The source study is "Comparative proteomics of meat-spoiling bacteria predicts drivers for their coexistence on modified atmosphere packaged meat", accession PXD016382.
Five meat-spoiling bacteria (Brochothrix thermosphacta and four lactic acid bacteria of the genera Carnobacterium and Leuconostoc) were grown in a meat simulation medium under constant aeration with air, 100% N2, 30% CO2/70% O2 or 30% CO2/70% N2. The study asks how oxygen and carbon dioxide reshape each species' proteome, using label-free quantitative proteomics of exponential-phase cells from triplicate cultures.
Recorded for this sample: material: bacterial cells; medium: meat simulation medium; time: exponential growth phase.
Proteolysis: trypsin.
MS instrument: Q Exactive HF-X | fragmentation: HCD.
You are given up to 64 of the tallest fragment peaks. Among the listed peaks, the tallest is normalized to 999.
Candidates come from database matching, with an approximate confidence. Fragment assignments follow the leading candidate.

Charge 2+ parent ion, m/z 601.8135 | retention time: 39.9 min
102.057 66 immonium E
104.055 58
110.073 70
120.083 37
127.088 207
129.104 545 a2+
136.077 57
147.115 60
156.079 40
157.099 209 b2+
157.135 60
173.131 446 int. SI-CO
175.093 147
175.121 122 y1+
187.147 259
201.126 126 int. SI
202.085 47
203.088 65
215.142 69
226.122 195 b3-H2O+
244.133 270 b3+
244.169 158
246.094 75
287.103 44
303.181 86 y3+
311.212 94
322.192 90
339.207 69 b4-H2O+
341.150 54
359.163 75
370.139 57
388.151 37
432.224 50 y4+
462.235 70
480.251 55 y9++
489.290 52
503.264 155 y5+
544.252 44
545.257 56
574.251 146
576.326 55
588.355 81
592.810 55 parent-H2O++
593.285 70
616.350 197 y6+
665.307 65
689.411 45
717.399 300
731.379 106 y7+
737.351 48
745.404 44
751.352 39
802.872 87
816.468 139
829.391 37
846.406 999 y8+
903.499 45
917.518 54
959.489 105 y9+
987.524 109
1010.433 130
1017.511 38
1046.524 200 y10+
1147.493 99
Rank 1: GVSIN(+0.98)DIAEGAR (99%)
Elemental formula: C49H83N15O20
Matched intensity: 52%
Backbone bonds with an ion: 9 of 11
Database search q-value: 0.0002
Observed mass: 1201.612 Da
Stretches of unproven order: G1-V2, G10-A11